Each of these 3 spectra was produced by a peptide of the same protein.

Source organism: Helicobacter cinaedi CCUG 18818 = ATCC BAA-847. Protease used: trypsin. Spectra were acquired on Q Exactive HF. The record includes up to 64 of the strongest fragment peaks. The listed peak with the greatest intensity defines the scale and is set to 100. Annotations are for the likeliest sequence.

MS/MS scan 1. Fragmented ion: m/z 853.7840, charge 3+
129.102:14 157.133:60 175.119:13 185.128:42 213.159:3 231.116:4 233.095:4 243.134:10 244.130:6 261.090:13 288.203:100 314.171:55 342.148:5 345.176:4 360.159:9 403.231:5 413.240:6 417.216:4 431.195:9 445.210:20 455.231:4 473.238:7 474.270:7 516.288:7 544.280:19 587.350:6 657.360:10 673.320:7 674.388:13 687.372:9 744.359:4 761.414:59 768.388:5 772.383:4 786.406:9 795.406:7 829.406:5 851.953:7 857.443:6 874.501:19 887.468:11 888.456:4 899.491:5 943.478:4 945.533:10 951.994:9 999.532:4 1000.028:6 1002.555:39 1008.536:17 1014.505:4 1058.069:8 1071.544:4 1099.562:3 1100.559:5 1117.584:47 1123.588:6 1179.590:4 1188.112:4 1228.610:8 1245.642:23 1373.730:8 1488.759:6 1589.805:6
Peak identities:
175.119 → y1
288.203 → y2
403.231 → y3
474.270 → y4
587.350 → y5
674.388 → y6
761.414 → y7
874.501 → y8
945.533 → y9
1002.555 → y10
1117.584 → y11
1245.642 → y12
1373.730 → y13
687.372 → y13²⁺
1488.759 → y14
1589.805 → y15
795.406 → y15²⁺
851.953 → y16²⁺
887.468 → y17²⁺
951.994 → y18²⁺
1008.536 → y19²⁺
1058.069 → y20²⁺
1123.588 → y21²⁺
1188.112 → y22²⁺
185.128 → b2
314.171 → b3
445.210 → b4
544.280 → b5
657.360 → b6
786.406 → b7
857.443 → b8
943.478 → b18²⁺
1099.562 → y11-H2O
1100.559 → y11-NH3
1228.610 → y12-NH3
999.532 → y19-H2O²⁺
1000.028 → y19-NH3²⁺
1179.590 → y22-NH3²⁺
768.388 → b7-H2O
157.133 → a2
417.216 → a4
516.288 → a5
213.159 → VL internal
231.116 → MV internal
233.095 → EM-CO internal
243.134 → IE internal
244.130 → DK internal
261.090 → EM internal
342.148 → EMV-H2O internal
345.176 → TDK internal
360.159 → EMV internal
413.240 → VLEA internal
473.238 → TDKQ internal
Match: AIEMVLEALTDKQN(deam)GAISSLADIR
Match probability: 99%

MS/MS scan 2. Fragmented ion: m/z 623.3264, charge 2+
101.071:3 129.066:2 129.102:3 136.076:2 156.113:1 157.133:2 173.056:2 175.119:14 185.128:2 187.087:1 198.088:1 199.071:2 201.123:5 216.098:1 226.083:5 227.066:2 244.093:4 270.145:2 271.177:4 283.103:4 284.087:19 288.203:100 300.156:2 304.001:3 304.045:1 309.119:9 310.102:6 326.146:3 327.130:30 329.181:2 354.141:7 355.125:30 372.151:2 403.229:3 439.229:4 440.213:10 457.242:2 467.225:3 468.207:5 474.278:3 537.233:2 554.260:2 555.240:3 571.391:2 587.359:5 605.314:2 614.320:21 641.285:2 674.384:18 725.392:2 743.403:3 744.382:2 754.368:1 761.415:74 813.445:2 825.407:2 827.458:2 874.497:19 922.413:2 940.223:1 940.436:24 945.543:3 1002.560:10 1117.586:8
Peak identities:
175.119 → y1
288.203 → y2
403.229 → y3
674.384 → y6
761.415 → y7
874.497 → y8
945.543 → y9
1002.560 → y10
1117.586 → y11
244.093 → b2
372.151 → b4
271.177 → y2-NH3
457.242 → y4-NH3
329.181 → y6-NH3²⁺
743.403 → y7-H2O
744.382 → y7-NH3
226.083 → b2-H2O
227.066 → b2-NH3
283.103 → b3-H2O
284.087 → b3-NH3
354.141 → b4-H2O
355.125 → b4-NH3
467.225 → b5-H2O
468.207 → b5-NH3
554.260 → b6-H2O
555.240 → b6-NH3
641.285 → b7-H2O
754.368 → b8-H2O
825.407 → b9-H2O
940.436 → b10-H2O
101.071 → a1
216.098 → a2
614.320 → precursor-H2O²⁺
129.066 → GA internal
157.133 → AI-CO internal
173.056 → N(deam)G internal
185.128 → AI internal
201.123 → IS internal
300.156 → LAD internal
Match: QN(deam)GAISSLADIR
Match probability: 99%

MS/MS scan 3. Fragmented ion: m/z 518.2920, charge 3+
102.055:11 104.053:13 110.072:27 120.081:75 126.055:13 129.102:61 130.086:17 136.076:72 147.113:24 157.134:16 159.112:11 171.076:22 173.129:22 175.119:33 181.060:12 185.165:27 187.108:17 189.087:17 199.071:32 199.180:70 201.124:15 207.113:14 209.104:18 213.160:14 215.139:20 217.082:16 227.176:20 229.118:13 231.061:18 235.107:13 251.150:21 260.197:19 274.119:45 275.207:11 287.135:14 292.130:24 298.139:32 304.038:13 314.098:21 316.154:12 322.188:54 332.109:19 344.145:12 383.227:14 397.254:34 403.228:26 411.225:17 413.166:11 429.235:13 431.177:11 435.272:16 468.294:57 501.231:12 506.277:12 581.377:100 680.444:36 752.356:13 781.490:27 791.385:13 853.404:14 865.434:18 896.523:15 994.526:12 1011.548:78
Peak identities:
147.113 → y1
260.197 → y2
397.254 → y3
468.294 → y4
581.377 → y5
680.444 → y6
781.490 → y7
896.523 → y8
1011.548 → y9
506.277 → y9²⁺
217.082 → b2
316.154 → b3
429.235 → b4
129.102 → y1-H2O
130.086 → y1-NH3
994.526 → y9-NH3
199.071 → b2-H2O
298.139 → b3-H2O
411.225 → b4-H2O
102.055 → a1
189.087 → a2
314.098 → N(deam)DT-H2O internal
322.188 → IAH internal
332.109 → N(deam)DT internal
344.145 → IN(deam)D internal
431.177 → N(deam)DTV internal
435.272 → IAHI internal
110.072 → imm H
Match: ESVLIN(deam)DTVIAHIK
Match probability: 99%

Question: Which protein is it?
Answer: Acetate kinase (ackA, A0AAI8MPH9).

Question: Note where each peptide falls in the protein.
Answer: AIEMVLEALTDKQNGAISSLADIR (63-86), QNGAISSLADIR (75-86), ESVLINDTVIAHIK (101-114).

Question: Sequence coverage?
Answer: Of 401 residues, they cover 38 (9%).